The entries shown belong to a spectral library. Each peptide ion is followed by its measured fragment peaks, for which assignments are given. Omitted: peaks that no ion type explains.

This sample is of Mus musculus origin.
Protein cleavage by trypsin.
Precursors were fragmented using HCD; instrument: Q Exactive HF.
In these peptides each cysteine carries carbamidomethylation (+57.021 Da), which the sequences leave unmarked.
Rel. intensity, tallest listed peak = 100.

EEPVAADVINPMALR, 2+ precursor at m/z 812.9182
169.133: 100 int PV-CO / 175.119: 29 y1+ / 197.128: 53 int PV / 227.102: 5 int EP / 231.096: 19 a2+ /
241.081: 13 b2-H2O+ / 258.107: 9 int AAD / 259.091: 31 b2+ / 268.165: 39 int PVA / 288.202: 27 y2+ /
338.134: 14 b3-H2O+ / 339.205: 10 int PVAA / 356.145: 8 b3+ / 357.175: 7 int VAAD / 359.239: 5 y3+ /
437.200: 16 b4-H2O+ / 454.228: 22 int PVAAD / 508.237: 8 b5-H2O+ / 526.249: 6 b5+ / 553.296: 7 int PVAADV /
570.306: 6 y5-NH3+ / 587.331: 34 y5+ / 701.377: 30 y6+ / 913.527: 36 y8+ / 1028.554: 64 y9+ /
1099.589: 68 y10+ / 1170.627: 84 y11+ / 1269.695: 9 y12+
How sure: very strong, 99%

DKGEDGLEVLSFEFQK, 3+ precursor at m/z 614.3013
120.081: 66 imm. F / 129.102: 35 y1-H2O+ / 130.086: 13 y1-NH3+ / 143.117: 22 int GL-CO / 147.113: 25 y1+ /
159.076: 8 int GE-CO / 171.112: 11 int GL / 173.128: 9 int LS-CO / 183.112: 9 int LS-H2O / 185.165: 16 int VL-CO /
187.071: 19 int GE / 201.123: 37 int LS / 207.112: 29 int SF-CO / 213.159: 4 int VL / 215.138: 10 int LE-CO /
226.117: 9 b2-H2O+ / 229.118: 26 int EV / 235.107: 25 int SF / 243.132: 15 int LE / 244.131: 7 b2+ /
245.075: 4 int ED / 249.122: 9 int FE-CO / 257.160: 15 y2-H2O+ / 258.144: 35 y2-NH3+ / 275.170: 21 y2+ /
276.133: 19 int FQ / 277.116: 19 int FE / 300.155: 9 int GLE / 342.202: 7 int LEV / 364.148: 27 int SFE /
422.238: 38 y3+ / 424.185: 7 int FEF / 511.218: 10 int SFEF / 527.210: 7 b5-H2O+ / 533.269: 8 y4-H2O+ /
545.217: 14 b5+ / 551.282: 25 y4+ / 602.241: 23 b6+ / 687.324: 8 a7+ / 697.313: 8 b7-H2O+ /
698.348: 33 y5+ / 715.322: 30 b7+ / 785.380: 100 y6+ / 826.359: 14 b8-H2O+ / 844.366: 82 b8+ /
898.462: 48 y7+ / 925.419: 10 b9-H2O+ / 943.436: 36 b9+ / 997.532: 11 y8+
How sure: very strong, 99%